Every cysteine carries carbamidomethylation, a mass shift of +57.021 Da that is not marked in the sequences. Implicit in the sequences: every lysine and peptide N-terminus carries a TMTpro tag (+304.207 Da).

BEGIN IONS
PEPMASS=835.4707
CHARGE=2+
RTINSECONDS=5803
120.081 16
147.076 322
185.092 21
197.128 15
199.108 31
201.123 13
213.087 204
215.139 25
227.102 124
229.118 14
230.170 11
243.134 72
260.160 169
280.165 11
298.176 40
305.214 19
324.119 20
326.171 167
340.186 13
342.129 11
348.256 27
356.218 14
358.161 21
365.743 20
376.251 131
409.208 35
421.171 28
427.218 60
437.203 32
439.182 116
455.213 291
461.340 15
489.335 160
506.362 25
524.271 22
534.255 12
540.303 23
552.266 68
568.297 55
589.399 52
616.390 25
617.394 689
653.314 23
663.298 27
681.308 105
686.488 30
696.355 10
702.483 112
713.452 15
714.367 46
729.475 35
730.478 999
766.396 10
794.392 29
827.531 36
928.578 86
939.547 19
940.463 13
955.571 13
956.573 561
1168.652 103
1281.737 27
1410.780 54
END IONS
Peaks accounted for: y1 +Q 147.076, y2 +I 260.160, y6 714.367, y8 +PE 940.463, b1 +A 376.251, b2 +L 489.335, b3 +Q 617.394, b4 +L 730.478, b5 +P 827.531, b6 +E 956.573, b8 +PD 1168.652, b9 +L 1281.737, b10 +E 1410.780, y2-NH3 243.134, y6-H2O 696.355, b4-NH3 713.452, b6-NH3 939.547, a1 348.256, a2 461.340, a3 589.399, a4 702.483, a6 928.578, PD-CO internal 185.092, PE-CO internal 199.108, DL-CO internal 201.123, PD internal 213.087, PE internal 227.102, DL internal 229.118, EPD-H2O internal 324.119, PDL internal 326.171, LPE internal 340.186, EPD internal 342.129, LEI internal 356.218, DLE internal 358.161, PEPD internal 439.182, EPDL internal 455.213, PEPDL internal 552.266, PDLEI internal 568.297, PEPDLE internal 681.308, whole tag 305.214
Possible identities:
1) ALQLPEPDLEIQ: 99%
Modifications: only the fixed ones
Formula: C69[13C]7H125N15[15N]2O24
Theoretical neutral mass: 1668.9259 Da
Precursor error: +0.6 ppm
Intensity explained: 90%
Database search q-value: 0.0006
Organism: Rattus norvegicus

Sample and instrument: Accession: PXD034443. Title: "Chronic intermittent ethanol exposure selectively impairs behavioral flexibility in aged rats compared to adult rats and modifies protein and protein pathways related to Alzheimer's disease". The sample material stems from Rattus norvegicus. Conditions of this sample: material: hippocampus; time: aged (70 weeks old at start); tmt mix: ethanol gavage and water gavage rats; fraction: 19. Proteins were proteolysed with trypsin. Analysis was carried out on Q Exactive HF.